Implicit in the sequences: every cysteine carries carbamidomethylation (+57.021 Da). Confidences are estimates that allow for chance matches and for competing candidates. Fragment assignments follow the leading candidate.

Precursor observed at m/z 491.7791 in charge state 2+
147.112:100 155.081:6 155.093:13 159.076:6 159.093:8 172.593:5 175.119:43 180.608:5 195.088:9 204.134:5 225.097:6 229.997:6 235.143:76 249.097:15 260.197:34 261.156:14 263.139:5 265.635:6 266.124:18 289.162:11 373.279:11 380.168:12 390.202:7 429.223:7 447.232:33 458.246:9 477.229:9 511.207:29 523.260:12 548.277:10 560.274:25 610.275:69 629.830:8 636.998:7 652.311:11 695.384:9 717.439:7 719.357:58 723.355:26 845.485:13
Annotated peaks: y1 147.112 | b2-NH3 249.097 | y2 260.197 | b2 266.124 | y3 373.279 | b3 380.168 | b4 511.207 | b5 610.275 | b6 723.355 | y7 845.485
Top hit: HQNMVILK
Match probability: 99%
Chemical formula: C43H75N13O11S
Monoisotopic mass: 981.5430 Da
Bond coverage: 7 of 7
From protein: histone acetyltransferase (pcaf-1, Q9N3S7)
Precursor neutral mass: 981.544 Da

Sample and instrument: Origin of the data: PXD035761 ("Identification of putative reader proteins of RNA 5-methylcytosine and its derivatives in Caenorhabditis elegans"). The sample material stems from Caenorhabditis elegans. Whole-worm lysate pulldown with biotinylated modified RNA baits; TCEP reduction, iodoacetamide alkylation, Lys-C/trypsin digestion, C18 desalting; nano RP-LC (50 cm EASY-Spray C18, 4 h gradient) on Q Exactive, DDA top-15 HCD; MaxQuant, iBAQ. Proteins were cut into peptides with trypsin. Recorded on Q Exactive. Processing: isotope clusters collapsed and converted to charge 1; other peaks left as measured.